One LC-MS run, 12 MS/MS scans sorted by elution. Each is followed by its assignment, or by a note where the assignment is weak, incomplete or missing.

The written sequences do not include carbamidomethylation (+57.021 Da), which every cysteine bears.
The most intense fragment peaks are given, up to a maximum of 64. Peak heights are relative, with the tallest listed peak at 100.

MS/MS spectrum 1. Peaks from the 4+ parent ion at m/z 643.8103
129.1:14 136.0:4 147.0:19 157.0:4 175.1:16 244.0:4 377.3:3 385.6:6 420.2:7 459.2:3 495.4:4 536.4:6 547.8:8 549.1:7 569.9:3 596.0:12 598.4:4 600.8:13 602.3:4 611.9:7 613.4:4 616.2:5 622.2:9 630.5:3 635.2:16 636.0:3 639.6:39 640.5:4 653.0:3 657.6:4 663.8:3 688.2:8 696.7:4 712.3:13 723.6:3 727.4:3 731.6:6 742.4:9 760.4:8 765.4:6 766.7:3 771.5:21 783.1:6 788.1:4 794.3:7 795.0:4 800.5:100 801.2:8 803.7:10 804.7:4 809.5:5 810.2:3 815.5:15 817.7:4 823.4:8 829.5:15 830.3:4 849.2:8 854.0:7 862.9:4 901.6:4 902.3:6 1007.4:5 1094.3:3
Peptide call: KPEDKGN(+0.98)GESSKPKDEMEVTHTK, possible
Annotated peaks:
129.1 14 y(1)-H2O
136.0 4 ?
147.0 19 y(1)
157.0 4 ?
175.1 16 ?
244.0 4 ?
377.3 3 ?
385.6 6 ?
420.2 7 ?
459.2 3 ?
495.4 4 ?
536.4 6 ?
547.8 8 ?
549.1 7 ?
569.9 3 ?
596.0 12 ?
598.4 4 b(5)
600.8 13 ?
602.3 4 ?
611.9 7 ?
613.4 4 ?
616.2 5 ?
622.2 9 ?
630.5 3 ?
635.2 16 ?
636.0 3 ?
639.6 39 precursor-H2O^4
640.5 4 ?
653.0 3 ?
657.6 4 ?
663.8 3 ?
688.2 8 ?
696.7 4 ?
712.3 13 ?
723.6 3 ?
727.4 3 ?
731.6 6 ?
742.4 9 b(14)^2 or a(7)
760.4 8 ?
765.4 6 y(13)^2
766.7 3 ?
771.5 21 ?
783.1 6 ?
788.1 4 ?
794.3 7 ?
795.0 4 ?
800.5 100 ?
801.2 8 ?
803.7 10 ?
804.7 4 ?
809.5 5 ?
810.2 3 ?
815.5 15 y(22)^3
817.7 4 ?
823.4 8 ?
829.5 15 ?
830.3 4 ?
849.2 8 ?
854.0 7 ?
862.9 4 ?
901.6 4 ?
902.3 6 ?
1007.4 5 ?
1094.3 3 ?

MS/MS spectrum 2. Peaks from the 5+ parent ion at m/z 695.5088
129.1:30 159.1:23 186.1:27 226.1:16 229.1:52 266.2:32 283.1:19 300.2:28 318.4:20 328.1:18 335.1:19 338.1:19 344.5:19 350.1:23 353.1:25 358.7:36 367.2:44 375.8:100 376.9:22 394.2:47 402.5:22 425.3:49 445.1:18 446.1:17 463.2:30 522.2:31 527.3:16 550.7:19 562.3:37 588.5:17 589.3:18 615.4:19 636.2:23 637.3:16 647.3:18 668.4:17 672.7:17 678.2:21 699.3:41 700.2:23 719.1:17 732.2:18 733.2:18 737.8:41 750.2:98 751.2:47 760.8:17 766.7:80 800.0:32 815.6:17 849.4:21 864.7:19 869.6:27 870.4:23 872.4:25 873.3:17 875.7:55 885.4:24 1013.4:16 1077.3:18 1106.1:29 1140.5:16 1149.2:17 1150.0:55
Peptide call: HQQQNNVGGNVSGGAGHSN(+0.98)GNNDENTWHVQTSK, possible; or HQQQNNVGGNVSGGAGHSNGNN(+0.98)DENTWHVQTSK, unlikely; or HQQQNNVGGNVSGGAGHSNGN(+0.98)NDENTWHVQTSK, unlikely
The fragments leave the site open.
Annotated peaks, assuming the first:
129.1 30 y(1)-H2O
159.1 23 imm. W
186.1 27 ?
226.1 16 ?
229.1 52 ?
266.2 32 b(2)
283.1 19 ?
300.2 28 ?
318.4 20 ?
328.1 18 ?
335.1 19 y(3)
338.1 19 ?
344.5 19 ?
350.1 23 ?
353.1 25 ?
358.7 36 ?
367.2 44 ?
375.8 100 b(6)^2
376.9 22 ?
394.2 47 b(3)
402.5 22 ?
425.3 49 b(7)^2
445.1 18 ?
446.1 17 ?
463.2 30 y(4)
522.2 31 b(4)
527.3 16 ?
550.7 19 y(9)^2
562.3 37 y(5)
588.5 17 ?
589.3 18 ?
615.4 19 y(10)^2
636.2 23 b(5)
637.3 16 ?
647.3 18 ?
668.4 17 ?
672.7 17 ?
678.2 21 ?
699.3 41 y(6)
700.2 23 y(6) isotope
719.1 17 ?
732.2 18 ?
733.2 18 ?
737.8 41 y(21)^3
750.2 98 b(6)
751.2 47 b(6) isotope
760.8 17 ?
766.7 80 y(22)^3
800.0 32 y(23)^3
815.6 17 y(14)^2
849.4 21 b(7)
864.7 19 ?
869.6 27 ?
870.4 23 ?
872.4 25 ?
873.3 17 ?
875.7 55 y(26)^3
885.4 24 y(7)
1013.4 16 y(18)^2
1077.3 18 y(20)^2 or b(10)
1106.1 29 y(21)^2
1140.5 16 y(22)-H2O^2
1149.2 17 ?
1150.0 55 y(22)^2

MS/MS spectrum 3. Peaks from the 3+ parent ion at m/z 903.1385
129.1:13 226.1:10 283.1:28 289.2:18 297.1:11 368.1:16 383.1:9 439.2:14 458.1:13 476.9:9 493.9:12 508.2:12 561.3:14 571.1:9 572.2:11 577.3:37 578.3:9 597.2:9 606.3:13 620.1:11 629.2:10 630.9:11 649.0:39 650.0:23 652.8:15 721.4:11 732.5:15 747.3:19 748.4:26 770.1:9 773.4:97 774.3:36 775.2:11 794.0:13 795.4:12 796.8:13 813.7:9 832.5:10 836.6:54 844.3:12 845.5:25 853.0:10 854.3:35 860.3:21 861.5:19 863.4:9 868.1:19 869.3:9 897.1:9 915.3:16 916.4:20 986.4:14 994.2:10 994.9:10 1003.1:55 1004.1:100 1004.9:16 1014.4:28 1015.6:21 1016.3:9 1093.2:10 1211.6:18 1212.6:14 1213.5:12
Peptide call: GAAPGPQQQQHLPGQPAGAAAPVPPAHR at M+1, probable
Calculated monoisotopic mass: 2705.3899 Da
Intensity explained: 37%
From protein: Protein transport protein SEC23 (Sec23, A0A0B4K5Z8)
Species: Drosophila melanogaster
Annotated peaks:
129.1 13 b(2)
226.1 10 ?
283.1 28 ?
289.2 18 y(5)^2
297.1 11 b(4)
368.1 16 ?
383.1 9 y(3)
439.2 14 ?
458.1 13 ?
476.9 9 ?
493.9 12 y(10)^2
508.2 12 ?
561.3 14 ?
571.1 9 ?
572.2 11 ?
577.3 37 y(5)
578.3 9 y(5) isotope
597.2 9 ?
606.3 13 y(13)^2
620.1 11 ?
629.2 10 ?
630.9 11 ?
649.0 39 ?
650.0 23 ?
652.8 15 ?
721.4 11 ?
732.5 15 ?
747.3 19 y(16)^2
748.4 26 b(15)^2
770.1 9 ?
773.4 97 y(7)
774.3 36 y(7) isotope
775.2 11 ?
794.0 13 ?
795.4 12 ?
796.8 13 b(16)^2
813.7 9 ?
832.5 10 b(17)^2
836.6 54 y(25)^3
844.3 12 y(8)
845.5 25 ?
853.0 10 ?
854.3 35 ?
860.3 21 ?
861.5 19 ?
863.4 9 ?
868.1 19 ?
869.3 9 ?
897.1 9 ?
915.3 16 y(9)
916.4 20 ?
986.4 14 y(10)
994.2 10 ?
994.9 10 ?
1003.1 55 ?
1004.1 100 ?
1004.9 16 ?
1014.4 28 ?
1015.6 21 ?
1016.3 9 b(22)^2
1093.2 10 ?
1211.6 18 y(13)
1212.6 14 y(13) isotope
1213.5 12 ?

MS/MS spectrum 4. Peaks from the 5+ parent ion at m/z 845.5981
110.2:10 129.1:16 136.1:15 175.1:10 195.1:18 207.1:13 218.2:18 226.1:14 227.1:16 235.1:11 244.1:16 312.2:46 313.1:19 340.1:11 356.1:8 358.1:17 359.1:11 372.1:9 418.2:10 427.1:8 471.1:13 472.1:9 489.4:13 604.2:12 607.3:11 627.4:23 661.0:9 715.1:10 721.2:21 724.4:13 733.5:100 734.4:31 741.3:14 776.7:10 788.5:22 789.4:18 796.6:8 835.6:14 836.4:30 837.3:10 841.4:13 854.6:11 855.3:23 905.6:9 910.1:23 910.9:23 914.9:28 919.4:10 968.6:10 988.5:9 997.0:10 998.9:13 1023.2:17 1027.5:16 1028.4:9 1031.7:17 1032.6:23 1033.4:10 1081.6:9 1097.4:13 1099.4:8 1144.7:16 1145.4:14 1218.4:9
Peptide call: YAPEEAKEDVAEAKEEDASPAGVQDQPDGVENLHSVAEAK at M+1, probable
Calculated monoisotopic mass: 4221.9462 Da
Intensity explained: 39%
From protein: SD23516p (CG1910, Q86PC7)
Species: Drosophila melanogaster
Annotated peaks:
110.2 10 imm. H
129.1 16 y(1)-H2O
136.1 15 imm. Y
175.1 10 ?
195.1 18 ?
207.1 13 a(2)
218.2 18 y(2)
226.1 14 ?
227.1 16 ?
235.1 11 b(2)
244.1 16 ?
312.2 46 ?
313.1 19 ?
340.1 11 ?
356.1 8 ?
358.1 17 ?
359.1 11 ?
372.1 9 ?
418.2 10 y(4)
427.1 8 ?
471.1 13 ?
472.1 9 ?
489.4 13 ?
604.2 12 y(6)
607.3 11 ?
627.4 23 y(12)^2
661.0 9 ?
715.1 10 ?
721.2 21 ?
724.4 13 ?
733.5 100 y(14)^2
734.4 31 ?
741.3 14 y(7)
776.7 10 ?
788.5 22 ?
789.4 18 ?
796.6 8 b(23)^3
835.6 14 ?
836.4 30 y(8)-H2O
837.3 10 y(8)-H2O isotope
841.4 13 ?
854.6 11 y(8)
855.3 23 y(25)^3 or y(16)^2
905.6 9 ?
910.1 23 ?
910.9 23 ?
914.9 28 ?
919.4 10 ?
968.6 10 y(9)
988.5 9 b(18)^2
997.0 10 y(19)^2
998.9 13 ?
1023.2 17 ?
1027.5 16 ?
1028.4 9 ?
1031.7 17 ?
1032.6 23 y(20)^2
1033.4 10 ?
1081.6 9 ?
1097.4 13 y(10)
1099.4 8 ?
1144.7 16 b(22)^2
1145.4 14 ?
1218.4 9 ?

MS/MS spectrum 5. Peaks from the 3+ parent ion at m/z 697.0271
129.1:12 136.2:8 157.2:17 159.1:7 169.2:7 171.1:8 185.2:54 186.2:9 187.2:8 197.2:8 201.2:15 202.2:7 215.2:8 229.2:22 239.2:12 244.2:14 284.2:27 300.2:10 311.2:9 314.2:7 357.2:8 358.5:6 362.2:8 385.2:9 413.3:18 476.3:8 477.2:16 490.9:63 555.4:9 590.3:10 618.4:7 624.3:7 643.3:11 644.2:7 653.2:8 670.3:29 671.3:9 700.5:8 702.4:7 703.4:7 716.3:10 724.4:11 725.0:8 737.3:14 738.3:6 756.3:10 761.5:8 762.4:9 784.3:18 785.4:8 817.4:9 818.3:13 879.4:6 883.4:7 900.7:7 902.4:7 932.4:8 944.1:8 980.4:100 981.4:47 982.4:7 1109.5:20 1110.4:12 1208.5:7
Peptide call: TGKVEQISAEDIDLIN(+0.98)SQK, probable; or TGKVEQISAEDIDLINSQ(+0.98)K, unlikely
The fragments leave the site open.
Calculated monoisotopic mass: 2088.0586 Da
Intensity explained: 12%
From protein: FACT complex subunit Ssrp1 (Ssrp, Q05344)
Species: Drosophila melanogaster
Annotated peaks, assuming the first:
129.1 12 ?
136.2 8 ?
157.2 17 ?
159.1 7 b(2)
169.2 7 ?
171.1 8 ?
185.2 54 ?
186.2 9 ?
187.2 8 ?
197.2 8 ?
201.2 15 ?
202.2 7 ?
215.2 8 ?
229.2 22 ?
239.2 12 y(4)^2
244.2 14 ?
284.2 27 ?
300.2 10 ?
311.2 9 ?
314.2 7 ?
357.2 8 ?
358.5 6 ?
362.2 8 y(3)
385.2 9 ?
413.3 18 ?
476.3 8 ?
477.2 16 y(4)
490.9 63 ?
555.4 9 ?
590.3 10 y(5)
618.4 7 ?
624.3 7 y(11)^2
643.3 11 b(6)
644.2 7 ?
653.2 8 ?
670.3 29 ?
671.3 9 ?
700.5 8 ?
702.4 7 ?
703.4 7 y(6)
716.3 10 ?
724.4 11 ?
725.0 8 ?
737.3 14 ?
738.3 6 ?
756.3 10 b(7)
761.5 8 ?
762.4 9 ?
784.3 18 ?
785.4 8 ?
817.4 9 ?
818.3 13 y(7)
879.4 6 ?
883.4 7 ?
900.7 7 ?
902.4 7 y(16)^2
932.4 8 ?
944.1 8 ?
980.4 100 ?
981.4 47 ?
982.4 7 ?
1109.5 20 ?
1110.4 12 ?
1208.5 7 ?

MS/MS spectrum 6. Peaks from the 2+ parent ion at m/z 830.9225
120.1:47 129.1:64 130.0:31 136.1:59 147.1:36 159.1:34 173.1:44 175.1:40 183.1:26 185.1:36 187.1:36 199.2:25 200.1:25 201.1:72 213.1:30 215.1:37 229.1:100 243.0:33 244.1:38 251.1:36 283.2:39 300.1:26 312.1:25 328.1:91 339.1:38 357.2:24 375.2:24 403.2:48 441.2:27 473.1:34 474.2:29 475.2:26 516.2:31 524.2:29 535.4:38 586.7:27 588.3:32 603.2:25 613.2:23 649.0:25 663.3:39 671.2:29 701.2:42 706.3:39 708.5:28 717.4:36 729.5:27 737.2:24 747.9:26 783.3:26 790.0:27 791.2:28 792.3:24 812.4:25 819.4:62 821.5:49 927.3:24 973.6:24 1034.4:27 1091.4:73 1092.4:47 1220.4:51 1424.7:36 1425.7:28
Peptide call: QEAAEGM(+15.99)LIILAGGDR at M+1, possible
Annotated peaks:
120.1 47 ?
129.1 64 ?
130.0 31 ?
136.1 59 ?
147.1 36 ?
159.1 34 ?
173.1 44 ?
175.1 40 y(1)
183.1 26 ?
185.1 36 ?
187.1 36 ?
199.2 25 ?
200.1 25 ?
201.1 72 ?
213.1 30 ?
215.1 37 ?
229.1 100 ?
243.0 33 ?
244.1 38 ?
251.1 36 ?
283.2 39 ?
300.1 26 ?
312.1 25 b(3)-NH3
328.1 91 ?
339.1 38 ?
357.2 24 ?
375.2 24 ?
403.2 48 ?
441.2 27 ?
473.1 34 ?
474.2 29 ?
475.2 26 ?
516.2 31 ?
524.2 29 ?
535.4 38 ?
586.7 27 ?
588.3 32 y(6)
603.2 25 ?
613.2 23 ?
649.0 25 ?
663.3 39 ?
671.2 29 ?
701.2 42 y(7)
706.3 39 ?
708.5 28 ?
717.4 36 ?
729.5 27 ?
737.2 24 ?
747.9 26 ?
783.3 26 ?
790.0 27 ?
791.2 28 ?
792.3 24 ?
812.4 25 ?
819.4 62 ?
821.5 49 precursor-H2O^2
927.3 24 ?
973.6 24 ?
1034.4 27 ?
1091.4 73 ?
1092.4 47 ?
1220.4 51 ?
1424.7 36 ?
1425.7 28 ?

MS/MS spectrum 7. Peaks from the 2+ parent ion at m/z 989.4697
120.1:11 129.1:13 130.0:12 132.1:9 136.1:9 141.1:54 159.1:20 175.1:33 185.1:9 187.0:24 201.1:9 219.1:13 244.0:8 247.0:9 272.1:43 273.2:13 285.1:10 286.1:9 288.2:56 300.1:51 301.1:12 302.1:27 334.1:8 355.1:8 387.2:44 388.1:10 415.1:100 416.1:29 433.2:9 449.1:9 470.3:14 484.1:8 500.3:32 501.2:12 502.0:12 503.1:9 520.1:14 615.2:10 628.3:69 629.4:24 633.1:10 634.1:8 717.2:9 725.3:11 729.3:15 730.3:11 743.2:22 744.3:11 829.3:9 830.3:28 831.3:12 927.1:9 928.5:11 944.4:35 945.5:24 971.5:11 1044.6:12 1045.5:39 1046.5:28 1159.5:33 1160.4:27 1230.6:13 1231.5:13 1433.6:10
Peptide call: IWDMSDANTNSN(+0.98)QLVLR, likely; or IWDMSDANTNSNQ(+0.98)LVLR, unlikely
The fragments leave the site open.
From protein: F-box-like/WD repeat-containing protein ebi (ebi, Q95RJ9)
Species: Drosophila melanogaster
Annotated peaks, assuming the first:
120.1 11 ?
129.1 13 ?
130.0 12 ?
132.1 9 ?
136.1 9 ?
141.1 54 ?
159.1 20 imm. W
175.1 33 y(1)
185.1 9 ?
187.0 24 ?
201.1 9 ?
219.1 13 ?
244.0 8 ?
247.0 9 ?
272.1 43 a(2)
273.2 13 ?
285.1 10 ?
286.1 9 ?
288.2 56 y(2)
300.1 51 b(2)
301.1 12 ?
302.1 27 ?
334.1 8 ?
355.1 8 ?
387.2 44 y(3)
388.1 10 y(3) isotope
415.1 100 b(3)
416.1 29 b(3) isotope
433.2 9 ?
449.1 9 ?
470.3 14 ?
484.1 8 ?
500.3 32 y(4)
501.2 12 y(4) isotope
502.0 12 ?
503.1 9 ?
520.1 14 ?
615.2 10 b(5)-H2O
628.3 69 y(5)
629.4 24 y(5) isotope
633.1 10 b(5)
634.1 8 ?
717.2 9 ?
725.3 11 y(6)-H2O
729.3 15 ?
730.3 11 ?
743.2 22 y(6)
744.3 11 y(6) isotope
829.3 9 ?
830.3 28 y(7)
831.3 12 y(7) isotope
927.1 9 ?
928.5 11 ?
944.4 35 y(8)
945.5 24 y(8) isotope
971.5 11 ?
1044.6 12 ?
1045.5 39 y(9)
1046.5 28 y(9) isotope
1159.5 33 y(10)
1160.4 27 y(10) isotope
1230.6 13 y(11)
1231.5 13 ?
1433.6 10 ?

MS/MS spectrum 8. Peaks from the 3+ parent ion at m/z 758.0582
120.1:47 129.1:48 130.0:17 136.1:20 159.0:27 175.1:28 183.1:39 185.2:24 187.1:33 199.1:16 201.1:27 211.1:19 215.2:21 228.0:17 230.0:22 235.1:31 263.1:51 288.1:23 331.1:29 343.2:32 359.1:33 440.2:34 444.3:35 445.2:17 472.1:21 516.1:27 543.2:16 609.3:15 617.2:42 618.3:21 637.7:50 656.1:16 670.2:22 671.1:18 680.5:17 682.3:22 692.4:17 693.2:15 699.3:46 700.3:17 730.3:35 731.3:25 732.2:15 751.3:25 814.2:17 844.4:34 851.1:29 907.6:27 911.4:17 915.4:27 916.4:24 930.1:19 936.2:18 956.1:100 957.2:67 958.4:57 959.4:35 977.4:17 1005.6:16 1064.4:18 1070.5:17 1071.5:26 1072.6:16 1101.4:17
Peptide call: FDVPINDIEKWTN(+0.98)NLLPSR, likely; or FDVPINDIEKWTNN(+0.98)LLPSR, unlikely
The fragments leave the site open.
From protein: Small ribosomal subunit protein uS8A (RpS15Aa, P48149)
Species: Drosophila melanogaster
Annotated peaks, assuming the first:
120.1 47 imm. F
129.1 48 ?
130.0 17 ?
136.1 20 ?
159.0 27 imm. W
175.1 28 y(1)
183.1 39 ?
185.2 24 ?
187.1 33 ?
199.1 16 ?
201.1 27 ?
211.1 19 ?
215.2 21 ?
228.0 17 ?
230.0 22 ?
235.1 31 a(2)
263.1 51 b(2)
288.1 23 ?
331.1 29 ?
343.2 32 ?
359.1 33 y(3)
440.2 34 ?
444.3 35 ?
445.2 17 ?
472.1 21 y(4)
516.1 27 ?
543.2 16 ?
609.3 15 ?
617.2 42 ?
618.3 21 ?
637.7 50 y(16)^3
656.1 16 ?
670.2 22 ?
671.1 18 ?
680.5 17 ?
682.3 22 y(6)-NH3
692.4 17 ?
693.2 15 ?
699.3 46 y(6)
700.3 17 y(6) isotope
730.3 35 b(12)^2
731.3 25 ?
732.2 15 ?
751.3 25 ?
814.2 17 y(7)
844.4 34 b(14)^2
851.1 29 y(14)^2
907.6 27 y(15)^2
911.4 17 ?
915.4 27 y(8)
916.4 24 ?
930.1 19 ?
936.2 18 ?
956.1 100 y(16)^2
957.2 67 ?
958.4 57 ?
959.4 35 ?
977.4 17 ?
1005.6 16 y(17)^2
1064.4 18 ?
1070.5 17 ?
1071.5 26 ?
1072.6 16 ?
1101.4 17 y(9)

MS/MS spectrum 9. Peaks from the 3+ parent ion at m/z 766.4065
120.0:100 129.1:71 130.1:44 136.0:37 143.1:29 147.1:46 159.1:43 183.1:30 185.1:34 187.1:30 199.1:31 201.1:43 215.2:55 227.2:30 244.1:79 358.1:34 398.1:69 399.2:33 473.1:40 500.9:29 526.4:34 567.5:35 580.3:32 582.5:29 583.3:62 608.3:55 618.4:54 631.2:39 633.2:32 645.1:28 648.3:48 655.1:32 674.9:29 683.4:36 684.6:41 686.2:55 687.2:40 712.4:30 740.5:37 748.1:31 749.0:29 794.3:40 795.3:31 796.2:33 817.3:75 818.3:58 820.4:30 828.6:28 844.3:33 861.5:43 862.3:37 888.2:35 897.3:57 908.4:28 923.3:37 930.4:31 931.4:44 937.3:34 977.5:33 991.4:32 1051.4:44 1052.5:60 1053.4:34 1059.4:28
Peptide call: RIQPLWEQLAEIMNVDNPK at M+3, confident
Calculated monoisotopic mass: 2293.1889 Da
Intensity explained: 34%
From protein: Thioredoxin domain-containing protein 5 homolog (prtp, Q9VYV3)
Species: Drosophila melanogaster
Annotated peaks:
120.0 100 ?
129.1 71 a(1) or y(1)-H2O
130.1 44 ?
136.0 37 ?
143.1 29 ?
147.1 46 y(1)
159.1 43 imm. W
183.1 30 ?
185.1 34 ?
187.1 30 ?
199.1 31 ?
201.1 43 ?
215.2 55 ?
227.2 30 ?
244.1 79 y(2)
358.1 34 y(3)
398.1 69 b(3)
399.2 33 ?
473.1 40 y(4)
500.9 29 ?
526.4 34 b(8)^2
567.5 35 ?
580.3 32 ?
582.5 29 b(9)^2
583.3 62 ?
608.3 55 b(5)
618.4 54 b(10)^2
631.2 39 ?
633.2 32 ?
645.1 28 ?
648.3 48 ?
655.1 32 ?
674.9 29 ?
683.4 36 ?
684.6 41 ?
686.2 55 y(6)
687.2 40 ?
712.4 30 ?
740.5 37 ?
748.1 31 ?
749.0 29 ?
794.3 40 b(6)
795.3 31 ?
796.2 33 ?
817.3 75 y(7)
818.3 58 ?
820.4 30 ?
828.6 28 ?
844.3 33 y(14)^2
861.5 43 ?
862.3 37 ?
888.2 35 ?
897.3 57 ?
908.4 28 ?
923.3 37 b(7)
930.4 31 y(8)
931.4 44 ?
937.3 34 ?
977.5 33 ?
991.4 32 ?
1051.4 44 b(8)
1052.5 60 ?
1053.4 34 ?
1059.4 28 y(9)

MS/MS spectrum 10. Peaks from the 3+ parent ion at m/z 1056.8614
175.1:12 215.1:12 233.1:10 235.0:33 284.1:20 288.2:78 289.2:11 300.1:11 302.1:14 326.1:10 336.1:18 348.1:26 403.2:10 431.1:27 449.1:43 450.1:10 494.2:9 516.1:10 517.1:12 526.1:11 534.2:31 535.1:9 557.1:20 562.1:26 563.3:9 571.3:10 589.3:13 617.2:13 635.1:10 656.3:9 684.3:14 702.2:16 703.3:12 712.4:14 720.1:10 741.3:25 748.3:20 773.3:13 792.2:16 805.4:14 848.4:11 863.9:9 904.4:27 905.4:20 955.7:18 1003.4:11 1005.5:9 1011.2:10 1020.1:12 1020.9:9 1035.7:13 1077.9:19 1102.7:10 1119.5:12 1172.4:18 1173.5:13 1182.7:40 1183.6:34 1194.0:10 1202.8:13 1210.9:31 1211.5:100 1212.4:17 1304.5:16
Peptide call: ITSM(+15.99)LWGPLDETIITGHDN(+0.98)GNIAIWDIR, likely; or ITSM(+15.99)LWGPLDETIITGHDNGN(+0.98)IAIWDIR, unlikely
The fragments leave the site open.
From protein: Eukaryotic translation initiation factor 3 subunit I (eIF3i, O02195)
Species: Drosophila melanogaster
Annotated peaks, assuming the first:
175.1 12 y(1)
215.1 12 b(2)
233.1 10 ?
235.0 33 ?
284.1 20 b(3)-H2O
288.2 78 y(2)
289.2 11 ?
300.1 11 ?
302.1 14 b(3)
326.1 10 ?
336.1 18 ?
348.1 26 ?
403.2 10 y(3)
431.1 27 b(4)-H2O
449.1 43 b(4)
450.1 10 b(4) isotope
494.2 9 ?
516.1 10 ?
517.1 12 ?
526.1 11 ?
534.2 31 a(5)
535.1 9 ?
557.1 20 ?
562.1 26 b(5)
563.3 9 b(5) isotope
571.3 10 y(4)-H2O
589.3 13 y(4)
617.2 13 ?
635.1 10 ?
656.3 9 ?
684.3 14 y(5)-H2O
702.2 16 y(5)
703.3 12 ?
712.4 14 ?
720.1 10 ?
741.3 25 y(13)^2
748.3 20 b(6)
773.3 13 y(6)
792.2 16 y(14)^2
805.4 14 b(7)
848.4 11 y(15)^2
863.9 9 ?
904.4 27 ?
905.4 20 ?
955.7 18 y(17)^2
1003.4 11 ?
1005.5 9 ?
1011.2 10 ?
1020.1 12 y(18)^2
1020.9 9 ?
1035.7 13 ?
1077.9 19 y(19)^2
1102.7 10 ?
1119.5 12 ?
1172.4 18 y(10)
1173.5 13 y(10) isotope
1182.7 40 y(21)^2
1183.6 34 ?
1194.0 10 ?
1202.8 13 ?
1210.9 31 ?
1211.5 100 y(22)^2
1212.4 17 ?
1304.5 16 y(23)^2

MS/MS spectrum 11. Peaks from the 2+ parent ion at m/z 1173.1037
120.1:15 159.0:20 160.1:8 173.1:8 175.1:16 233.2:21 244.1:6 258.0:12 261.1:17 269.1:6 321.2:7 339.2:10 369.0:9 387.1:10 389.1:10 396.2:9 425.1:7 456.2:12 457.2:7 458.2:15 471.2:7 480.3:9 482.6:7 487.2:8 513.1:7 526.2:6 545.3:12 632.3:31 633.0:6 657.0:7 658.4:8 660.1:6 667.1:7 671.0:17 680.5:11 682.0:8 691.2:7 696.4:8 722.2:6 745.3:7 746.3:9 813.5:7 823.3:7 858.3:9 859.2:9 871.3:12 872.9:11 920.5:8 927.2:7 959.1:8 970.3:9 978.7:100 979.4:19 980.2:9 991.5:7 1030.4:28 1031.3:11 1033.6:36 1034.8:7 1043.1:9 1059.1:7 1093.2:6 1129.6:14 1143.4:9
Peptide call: FLQPIGQCDAALGDLLSELQR at M+1, confident
Calculated monoisotopic mass: 2343.1893 Da
Intensity explained: 42%
From protein: Protein transport protein SEC23 (Sec23, A0A0B4K5Z8)
Species: Drosophila melanogaster
Annotated peaks:
120.1 15 ?
159.0 20 ?
160.1 8 ?
173.1 8 ?
175.1 16 y(1)
233.2 21 a(2)
244.1 6 b(2)-NH3
258.0 12 ?
261.1 17 b(2)
269.1 6 ?
321.2 7 ?
339.2 10 ?
369.0 9 ?
387.1 10 ?
389.1 10 b(3)
396.2 9 ?
425.1 7 ?
456.2 12 ?
457.2 7 ?
458.2 15 a(4)
471.2 7 ?
480.3 9 ?
482.6 7 ?
487.2 8 ?
513.1 7 ?
526.2 6 ?
545.3 12 y(4)
632.3 31 y(5)
633.0 6 ?
657.0 7 ?
658.4 8 ?
660.1 6 ?
667.1 7 ?
671.0 17 ?
680.5 11 ?
682.0 8 ?
691.2 7 ?
696.4 8 ?
722.2 6 ?
745.3 7 y(6)
746.3 9 ?
813.5 7 ?
823.3 7 ?
858.3 9 y(7)
859.2 9 ?
871.3 12 ?
872.9 11 ?
920.5 8 ?
927.2 7 ?
959.1 8 ?
970.3 9 ?
978.7 100 y(18)^2
979.4 19 ?
980.2 9 ?
991.5 7 ?
1030.4 28 y(9)
1031.3 11 y(9) isotope
1033.6 36 y(19)-H2O^2
1034.8 7 ?
1043.1 9 ?
1059.1 7 ?
1093.2 6 ?
1129.6 14 ?
1143.4 9 ?

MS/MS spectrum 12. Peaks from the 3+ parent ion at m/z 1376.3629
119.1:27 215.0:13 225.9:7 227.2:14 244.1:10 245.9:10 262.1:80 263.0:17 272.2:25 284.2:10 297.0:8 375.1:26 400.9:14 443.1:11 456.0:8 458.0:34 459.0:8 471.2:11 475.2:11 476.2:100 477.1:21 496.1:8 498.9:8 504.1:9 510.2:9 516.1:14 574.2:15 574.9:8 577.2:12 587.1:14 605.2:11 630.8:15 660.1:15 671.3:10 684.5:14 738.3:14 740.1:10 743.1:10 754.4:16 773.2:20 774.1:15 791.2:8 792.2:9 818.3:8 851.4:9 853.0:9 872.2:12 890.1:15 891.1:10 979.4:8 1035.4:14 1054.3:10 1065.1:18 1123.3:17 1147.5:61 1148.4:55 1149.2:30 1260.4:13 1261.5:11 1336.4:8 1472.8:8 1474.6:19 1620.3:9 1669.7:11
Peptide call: TCITEN(+0.98)AVYQYLSPELDKLQLESGILPAQIFDGFPR, likely; or TCITENAVYQYLSPELDKLQ(+0.98)LESGILPAQIFDGFPR, unlikely
The fragments leave the site open.
From protein: Uncharacterized protein, isoform D (Dmel\CG31974, M9PDQ9)
Species: Drosophila melanogaster
Annotated peaks, assuming the first:
119.1 27 ?
215.0 13 ?
225.9 7 ?
227.2 14 ?
244.1 10 b(2)-H2O
245.9 10 ?
262.1 80 b(2)
263.0 17 ?
272.2 25 y(2)
284.2 10 ?
297.0 8 ?
375.1 26 b(3)
400.9 14 ?
443.1 11 ?
456.0 8 ?
458.0 34 b(4)-H2O or y(4)-H2O
459.0 8 ?
471.2 11 ?
475.2 11 ?
476.2 100 y(4) or b(4)
477.1 21 ?
496.1 8 ?
498.9 8 ?
504.1 9 ?
510.2 9 ?
516.1 14 ?
574.2 15 y(5)-NH3 or y(10)^2
574.9 8 ?
577.2 12 a(5)
587.1 14 ?
605.2 11 b(5)
630.8 15 y(11)^2
660.1 15 ?
671.3 10 ?
684.5 14 ?
738.3 14 y(6)
740.1 10 ?
743.1 10 ?
754.4 16 ?
773.2 20 ?
774.1 15 ?
791.2 8 b(7)
792.2 9 ?
818.3 8 ?
851.4 9 y(7)
853.0 9 ?
872.2 12 ?
890.1 15 ?
891.1 10 ?
979.4 8 y(8)
1035.4 14 b(9)-H2O
1054.3 10 ?
1065.1 18 y(19)^2
1123.3 17 ?
1147.5 61 y(10)
1148.4 55 y(10) isotope
1149.2 30 ?
1260.4 13 ?
1261.5 11 ?
1336.4 8 ?
1472.8 8 ?
1474.6 19 ?
1620.3 9 ?
1669.7 11 ?

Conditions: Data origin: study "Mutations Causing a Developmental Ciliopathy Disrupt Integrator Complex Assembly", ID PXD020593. Species in the dataset: Drosophila melanogaster and Homo sapiens. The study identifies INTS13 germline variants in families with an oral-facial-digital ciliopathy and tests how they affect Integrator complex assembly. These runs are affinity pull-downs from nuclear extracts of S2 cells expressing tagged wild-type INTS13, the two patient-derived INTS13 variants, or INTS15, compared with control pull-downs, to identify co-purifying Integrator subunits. Recorded for this sample: strain: S2. The digesting enzyme was trypsin. Instrument used: Orbitrap Fusion. Expect fragment mass errors of up to 0.5 m/z.